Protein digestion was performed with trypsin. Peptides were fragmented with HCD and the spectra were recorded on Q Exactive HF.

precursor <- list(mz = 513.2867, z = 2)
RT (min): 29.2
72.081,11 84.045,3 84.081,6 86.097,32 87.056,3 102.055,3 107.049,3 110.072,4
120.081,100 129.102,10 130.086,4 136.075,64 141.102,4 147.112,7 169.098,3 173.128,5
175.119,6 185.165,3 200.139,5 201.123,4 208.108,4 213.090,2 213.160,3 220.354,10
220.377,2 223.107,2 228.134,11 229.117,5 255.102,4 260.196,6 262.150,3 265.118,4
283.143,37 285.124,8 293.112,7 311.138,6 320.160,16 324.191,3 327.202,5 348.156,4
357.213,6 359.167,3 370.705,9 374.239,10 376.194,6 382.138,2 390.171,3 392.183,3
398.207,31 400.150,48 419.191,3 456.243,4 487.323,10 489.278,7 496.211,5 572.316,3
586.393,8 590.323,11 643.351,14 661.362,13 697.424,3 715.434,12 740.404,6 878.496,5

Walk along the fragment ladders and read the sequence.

Precursor neutral mass is 1024.559 Da (m/z 513.2867, charge state 2+).

The y-ion series, read from the C-terminus, with a start of 19.018 (water plus a proton):
y1 147.112: +128.094 = K
y2 260.196: +113.084 = L/I
y3 374.239: +114.043 = N
y4 487.323: +113.084 = L/I
y5 586.393: +99.070 = V
y6 715.434: +129.041 = E
y7 878.496: +163.062 = Y
Going from the last y ion to the whole peptide (MH+): 147.07 = F

The matching sequence is FYEVLNLK, which has a calculated mass of 1024.559 Da. The steps do not tell L from I, so the letters chosen there are not shown by the ladders.

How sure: 0.99
Peaks accounted for: 120.081 imm. F; 136.075 imm. Y; 283.143 a2; 86.097 imm. L/I; 715.434 y6; 228.134 LN internal; 72.081 imm. V; 487.323 y4; 374.239 y3; 129.102 y1-H2O; 586.393 y5; 293.112 YE internal; 147.112 y1; 311.138 b2; 84.081 imm. K-NH3; 260.196 y2; 357.213 y3-NH3; 229.117 EV internal; 200.139 LN-CO internal; 327.202 VLN internal; 878.496 y7; 456.243 EVLN internal; 130.086 y1-NH3; 201.123 EV-CO internal; 265.118 YE-CO internal; 697.424 y6-H2O; 185.165 VL-CO internal; 392.183 YEV internal; 102.055 imm. E; 87.056 imm. N; 84.045 imm. E-H2O; 213.160 VL internal